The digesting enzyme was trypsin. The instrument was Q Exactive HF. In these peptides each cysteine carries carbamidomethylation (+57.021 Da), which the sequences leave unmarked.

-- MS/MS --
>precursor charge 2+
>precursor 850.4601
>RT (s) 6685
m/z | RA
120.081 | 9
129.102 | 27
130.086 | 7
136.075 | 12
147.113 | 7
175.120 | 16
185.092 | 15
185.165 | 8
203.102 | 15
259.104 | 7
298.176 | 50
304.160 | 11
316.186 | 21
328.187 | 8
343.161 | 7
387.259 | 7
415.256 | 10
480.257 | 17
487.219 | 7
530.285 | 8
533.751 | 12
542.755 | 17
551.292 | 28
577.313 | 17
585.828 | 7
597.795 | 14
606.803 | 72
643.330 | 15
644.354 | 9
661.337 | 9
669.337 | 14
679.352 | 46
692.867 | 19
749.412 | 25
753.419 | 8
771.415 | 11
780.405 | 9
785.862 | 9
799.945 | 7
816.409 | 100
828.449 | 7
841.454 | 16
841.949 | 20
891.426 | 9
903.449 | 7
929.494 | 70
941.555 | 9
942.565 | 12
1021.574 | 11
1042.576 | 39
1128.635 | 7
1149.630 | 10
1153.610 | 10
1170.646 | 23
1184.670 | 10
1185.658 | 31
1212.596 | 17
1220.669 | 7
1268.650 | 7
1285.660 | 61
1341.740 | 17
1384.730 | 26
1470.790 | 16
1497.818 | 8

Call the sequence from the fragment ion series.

With a charge of 2+, the precursor at m/z 850.4601 amounts to 1698.906 Da as a neutral molecule.

y series, reading in from the C-terminus, initial value water plus a proton (19.018):
y1 175.120: +156.102 = R
y 480.257: +305.137 = a stretch that the mass alone does not identify
y 551.292: +71.035 = A
y 679.352: +128.060 = Q
y 816.409: +137.057 = H
y 929.494: +113.085 = L/I
y 1042.576: +113.082 = L/I
y 1170.646: +128.070 = Q
y 1285.660: +115.014 = D
y 1384.730: +99.070 = V
y 1497.818: +113.088 = L/I
Last y -> MH+ (whole peptide): 202.09 = a gap that could be A + M, or T + T

The b ladder begins at 1.007 (a proton) and is read from the N-terminus:
b2 203.102: +202.095 = a gap that could be A + M, or T + T
b3 316.186: +113.084 = L/I
b4 415.256: +99.070 = V
b5 530.285: +115.029 = D
b7 771.415: +241.130 = a gap that could be L/I + Q
b9 1021.574: +250.159 = a gap that could be H + L/I
b10 1149.630: +128.056 = Q
b11 1220.669: +71.039 = A

What the steps support is [202.095 Da]LVDQLLHQA[305.137 Da]R; they leave the rest open. L = Leu or Ile.

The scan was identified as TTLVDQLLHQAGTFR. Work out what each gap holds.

202.095 Da is TT, whose residues add up to 202.095.
305.137 Da is GTF, whose residues add up to 305.138.
The whole peptide comes to 1698.905 Da, against 1698.906 measured.

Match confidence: 99%
Fragment matches: 120.081 imm F; 175.120 y1; 185.092 b2-18; 203.102 b2; 298.176 b3-18; 316.186 b3; 328.187 int(LVD); 343.161 int(VDQ); 387.259 a4; 415.256 b4; 480.257 y4; 530.285 b5; 551.292 y5; 577.313 y10-17^2; 585.828 y10^2; 643.330 y11^2; 661.337 y6-18; 679.352 y6; 692.867 y12^2; 749.412 y13^2; 753.419 b7-18; 771.415 b7; 799.945 y14^2; 816.409 y7; 841.454 prec-18^2; 841.949 prec-17^2; 929.494 y8; 1021.574 b9; 1042.576 y9; 1149.630 b10; 1153.610 y10-17; 1170.646 y10; 1220.669 b11; 1268.650 y11-17; 1285.660 y11; 1384.730 y12; 1497.818 y13